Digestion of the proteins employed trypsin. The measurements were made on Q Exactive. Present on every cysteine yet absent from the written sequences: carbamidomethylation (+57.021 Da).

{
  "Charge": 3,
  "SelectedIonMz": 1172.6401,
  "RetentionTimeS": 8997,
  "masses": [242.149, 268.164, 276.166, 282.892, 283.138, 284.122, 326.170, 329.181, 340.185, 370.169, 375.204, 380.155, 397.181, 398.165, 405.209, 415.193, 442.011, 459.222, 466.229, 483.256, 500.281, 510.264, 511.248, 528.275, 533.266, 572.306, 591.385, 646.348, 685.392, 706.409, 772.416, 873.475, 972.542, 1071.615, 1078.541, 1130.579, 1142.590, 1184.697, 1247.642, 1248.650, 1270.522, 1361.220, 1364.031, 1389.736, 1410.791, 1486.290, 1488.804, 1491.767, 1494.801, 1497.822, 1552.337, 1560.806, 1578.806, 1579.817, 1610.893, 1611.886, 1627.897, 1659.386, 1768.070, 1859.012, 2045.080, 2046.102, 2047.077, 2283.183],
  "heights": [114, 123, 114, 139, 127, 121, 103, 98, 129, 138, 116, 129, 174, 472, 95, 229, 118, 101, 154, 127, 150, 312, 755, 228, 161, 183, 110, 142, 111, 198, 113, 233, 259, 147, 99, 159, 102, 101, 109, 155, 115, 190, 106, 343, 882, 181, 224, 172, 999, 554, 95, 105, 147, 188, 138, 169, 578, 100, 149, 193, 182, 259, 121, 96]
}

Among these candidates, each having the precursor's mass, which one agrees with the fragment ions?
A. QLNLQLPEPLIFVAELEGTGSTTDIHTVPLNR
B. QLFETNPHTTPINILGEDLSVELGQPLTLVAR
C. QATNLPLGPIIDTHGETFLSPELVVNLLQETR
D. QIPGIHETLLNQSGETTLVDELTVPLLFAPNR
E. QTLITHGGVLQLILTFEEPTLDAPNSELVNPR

C, which is QATNLPLGPIIDTHGETFLSPELVVNLLQETR.

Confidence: 90%
Matched peaks: 242.15: internal-LQ, 268.16: internal-PLG, 276.17: y2, 283.14: b3-H2O, 284.12: b3-NH3, 329.18: internal-TNL, 340.19: internal-PEL, 397.18: b4-H2O, 398.17: b4-NH3, 405.21: y3, 415.19: b4, 500.28: a5, 510.26: b5-H2O, 511.25: b5-NH3, 528.28: b5, 533.27: y4, 591.39: internal-PLGPII, 646.35: y5, 873.48: y7, 972.54: y8, 1071.62: y9, 1184.70: y10, 1247.64: y22-NH3 2+, 1361.22: y24 2+, 1389.74: y25 2+, 1410.79: y12, 1486.29: y27-NH3 2+, 1494.80: y27 2+, 1497.82: y13, 1610.89: y14, 1611.89: y14 isotope, 1859.01: y16, 2045.08: y18, 2283.18: y20